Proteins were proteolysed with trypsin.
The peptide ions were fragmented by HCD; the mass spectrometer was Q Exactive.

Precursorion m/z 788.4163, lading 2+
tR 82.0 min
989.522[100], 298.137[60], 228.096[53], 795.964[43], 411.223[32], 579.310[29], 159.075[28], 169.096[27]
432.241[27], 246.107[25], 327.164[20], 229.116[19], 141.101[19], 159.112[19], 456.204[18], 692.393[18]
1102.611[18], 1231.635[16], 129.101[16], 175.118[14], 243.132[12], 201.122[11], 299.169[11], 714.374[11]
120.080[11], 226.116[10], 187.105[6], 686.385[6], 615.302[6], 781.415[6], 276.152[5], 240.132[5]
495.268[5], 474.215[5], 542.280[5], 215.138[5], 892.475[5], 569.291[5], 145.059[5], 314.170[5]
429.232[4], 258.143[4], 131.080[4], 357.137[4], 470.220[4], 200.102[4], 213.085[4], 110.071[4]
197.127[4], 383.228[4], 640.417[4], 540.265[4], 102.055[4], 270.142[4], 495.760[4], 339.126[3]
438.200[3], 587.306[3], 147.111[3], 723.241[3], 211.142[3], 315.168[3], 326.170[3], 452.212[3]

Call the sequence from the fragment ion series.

The 2+ precursor ion, m/z 788.4163, has neutral mass 1574.818 Da.

Starting from water plus a proton (19.018), the y series reads from the C-terminus:
y1 147.111: +128.093 = K
y2 276.152: +129.041 = E
y(n) 432.241: +156.089 = tentatively R, or G + V, order unknown
y(n) 579.310: +147.069 = F
y(n) 692.393: +113.083 = L/I
y(n) 892.475: +200.082 = tentatively A + E, order unknown
y(n) 989.522: +97.047 = P
y(n) 1102.611: +113.089 = L/I
y(n) 1231.635: +129.024 = E
Remainder from the last y ion to MH+: 344.19 = a gap that this step does not resolve

b ions read from the N-terminal end; the starting point is a proton (1.007):
b2 159.075: +158.068 = tentatively A + S, or G + T, order unknown
b3 246.107: +87.032 = S
b5 474.215: +228.108 = tentatively D + L/I, or E + V, or M + P, order unknown
b6 587.306: +113.091 = L/I

The complement of y 1231.635 lies 99.09 from b 246.107: V

So far the sequence reads [158.068]SVELP[200.082]LF[156.089]EK, with masses in place of the unread parts. Leu and Ile weigh the same, so both are written L.

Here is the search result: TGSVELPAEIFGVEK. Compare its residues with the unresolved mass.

- TG: calculated 158.069, observed 158.068
- AE: calculated 200.080, observed 200.082
- GV: calculated 156.090, observed 156.089
Calculated mass 1574.819 Da; observed 1574.818 Da.

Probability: 99%
Assigned peaks:
102.055 E immonium
120.080 F immonium
129.101 y1-H2O
131.080 a2
141.101 PA-CO internal
145.059 GS internal
147.111 y1
159.075 b2
159.112 SV-CO internal
169.096 PA internal
187.105 SV internal
201.122 VE-CO internal
211.142 LP internal
215.138 EL-CO internal
228.096 b3-H2O
229.116 VE internal
243.132 EL internal
246.107 b3
258.143 y2-H2O
276.152 y2
298.137 PAE internal
314.170 AEI internal
327.164 b4-H2O
411.223 y7²⁺
429.232 SVEL internal
432.241 y4
456.204 b5-H2O
474.215 b5
495.268 y9²⁺
569.291 b6-H2O
579.310 y5
587.306 b6
692.393 y6
892.475 y8
989.522 y9
1102.611 y10
1231.635 y11